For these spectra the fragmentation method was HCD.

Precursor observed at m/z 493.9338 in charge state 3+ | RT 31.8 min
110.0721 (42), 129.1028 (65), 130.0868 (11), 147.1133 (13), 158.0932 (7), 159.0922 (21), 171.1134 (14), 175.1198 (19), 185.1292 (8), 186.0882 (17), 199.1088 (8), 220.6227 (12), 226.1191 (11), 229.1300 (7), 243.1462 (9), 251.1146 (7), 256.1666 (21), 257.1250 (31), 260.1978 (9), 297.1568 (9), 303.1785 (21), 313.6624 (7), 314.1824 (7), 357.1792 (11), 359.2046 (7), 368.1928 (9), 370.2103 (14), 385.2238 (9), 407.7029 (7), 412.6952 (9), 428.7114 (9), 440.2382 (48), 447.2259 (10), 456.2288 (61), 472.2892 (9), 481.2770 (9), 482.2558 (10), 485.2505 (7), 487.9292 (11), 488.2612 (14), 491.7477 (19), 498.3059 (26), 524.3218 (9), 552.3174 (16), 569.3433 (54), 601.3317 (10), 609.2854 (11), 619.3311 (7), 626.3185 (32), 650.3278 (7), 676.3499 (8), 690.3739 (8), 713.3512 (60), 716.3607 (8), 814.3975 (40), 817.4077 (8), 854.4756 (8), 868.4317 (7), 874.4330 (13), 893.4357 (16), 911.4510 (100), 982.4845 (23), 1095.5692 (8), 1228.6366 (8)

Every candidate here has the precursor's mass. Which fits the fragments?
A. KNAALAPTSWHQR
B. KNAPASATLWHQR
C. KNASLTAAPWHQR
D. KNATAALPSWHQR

Choice A, KNAALAPTSWHQR. The counts of b and y ions that match are 23 for A, 12 for B, 11 for C and 13 for D.

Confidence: firm, 99%
Fragment matches:
y7	911.45
y7^2	456.23
y5	713.35
b6	569.34
y3	440.24
immonium H	110.07
y6	814.40
y4	626.32
int. NAA	257.13
b5	498.31
y8	982.48
int. AAL	256.17
immonium W	159.09
y2	303.18
y1	175.12
y8^2	491.75
int. NA	186.09
y7-H2O	893.44
b6-NH3	552.32
int. NAAL	370.21
int. PT-CO	171.11
p-NH3^3	488.26
y3^2	220.62
p-H2O^3	487.93
y4-NH3	609.29
b2-NH3	226.12
y5^2	357.18
y7-H2O^2	447.23
b4	385.22
b4-NH3	368.19
b5-NH3	481.28
b3-NH3	297.16
b2	243.15
int. PT	199.11
y9	1095.57
int. AL	185.13
b9	854.48
y12^2	676.35
y4^2	313.66
y11^2	619.33
y6^2	407.70
y1-NH3	158.09
b3	314.18